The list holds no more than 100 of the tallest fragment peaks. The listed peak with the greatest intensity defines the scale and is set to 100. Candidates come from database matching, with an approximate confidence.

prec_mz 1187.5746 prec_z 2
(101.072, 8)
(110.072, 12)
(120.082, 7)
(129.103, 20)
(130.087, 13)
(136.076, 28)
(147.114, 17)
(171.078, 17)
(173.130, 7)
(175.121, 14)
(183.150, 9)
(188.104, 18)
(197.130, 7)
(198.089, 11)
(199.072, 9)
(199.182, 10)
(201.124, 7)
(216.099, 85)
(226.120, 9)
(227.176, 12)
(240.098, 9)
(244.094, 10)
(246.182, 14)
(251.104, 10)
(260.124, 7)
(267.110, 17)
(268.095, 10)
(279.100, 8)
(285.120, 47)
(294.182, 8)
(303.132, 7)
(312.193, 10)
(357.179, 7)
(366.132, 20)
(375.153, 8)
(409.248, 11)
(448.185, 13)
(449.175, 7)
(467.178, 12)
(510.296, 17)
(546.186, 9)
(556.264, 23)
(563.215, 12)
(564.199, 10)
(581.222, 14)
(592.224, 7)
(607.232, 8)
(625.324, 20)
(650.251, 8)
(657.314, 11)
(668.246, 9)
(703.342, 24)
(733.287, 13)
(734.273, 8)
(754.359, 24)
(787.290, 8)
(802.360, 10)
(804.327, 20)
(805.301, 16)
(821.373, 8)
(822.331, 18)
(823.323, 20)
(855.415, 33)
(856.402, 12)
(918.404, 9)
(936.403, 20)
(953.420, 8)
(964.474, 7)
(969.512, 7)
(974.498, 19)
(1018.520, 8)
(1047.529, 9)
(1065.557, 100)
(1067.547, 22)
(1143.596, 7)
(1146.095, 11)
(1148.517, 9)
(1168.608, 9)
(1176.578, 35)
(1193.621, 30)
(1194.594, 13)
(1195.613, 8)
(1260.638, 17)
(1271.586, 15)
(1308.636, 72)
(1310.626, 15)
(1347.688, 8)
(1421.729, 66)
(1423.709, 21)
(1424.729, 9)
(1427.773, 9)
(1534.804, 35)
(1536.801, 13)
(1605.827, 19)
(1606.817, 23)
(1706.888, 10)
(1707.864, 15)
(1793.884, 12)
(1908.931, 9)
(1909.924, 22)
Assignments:
* 147.11 = y1 +K
* 246.18 = y2 +V
* 409.25 = y3 +Y
* 510.30 = y4 +T
* 625.32 = y5 +D
* 754.36 = y6 +E
* 855.42 = y7 +T
* 1065.56 = y9 +PL
* 1193.62 = y10 +Q
* 1308.64 = y11 +D
* 1421.73 = y12 +L
* 1534.80 = y13 +L
* 1605.83 = y14 +A
* 1706.89 = y15 +T
* 1793.88 = y16 +S
* 1908.93 = y17 +D
* 216.10 = b2 +NT
* 303.13 = b3 +S
* 581.22 = b5 +YD
* 668.25 = b6 +S
* 953.42 = b9 +TAL
* 129.10 = y1-18
* 130.09 = y1-17
* 1047.53 = y9-18
* 1176.58 = y10-17
* 198.09 = b2-18
* 199.07 = b2-17
* 285.12 = b3-18
* 448.19 = b4-18
* 449.18 = b4-17
* 563.22 = b5-18
* 564.20 = b5-17
* 650.25 = b6-18
* 822.33 = b8-18
* 823.32 = b8-17
* 936.40 = b9-17
* 188.10 = a2
* 199.18 = int(LL-28)
* 226.12 = int(QP)
* 227.18 = int(LL)
* 244.09 = int(DQ)
* 251.10 = int(SY)
* 260.12 = int(STA)
* 279.10 = int(YD)
* 294.18 = int(PLT-18)
* 312.19 = int(PLT)
* 357.18 = int(LDQ)
* 366.13 = int(SYD)
* 375.15 = int(DSTA)
* 467.18 = int(TSYD)
* 556.26 = int(PLTED)
* 657.31 = int(PLTEDT)
* 101.07 = Q immonium
* 136.08 = Y immonium
* 1606.82 = y14+i
Sequences that fit:
1. NTSYDSTALLDQPLTEDTYVK	0.99
PTMs: none
Elemental formula: C103H160N24O40
Source protein: Rho family GTPase (CRL1, Q5A904)
Protein positions: 290-310
Observed mass: 2373.135 Da
Stretches of unproven order: N1-T2, P13-L14

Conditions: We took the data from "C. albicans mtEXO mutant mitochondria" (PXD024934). Origin (species): Candida albicans. Experimental condition: material: isolated mitochondria; extract: FASP trypsin digest. Protein cleavage by trypsin. Acquisition details: instrument LTQ Orbitrap Elite, fragmentation HCD.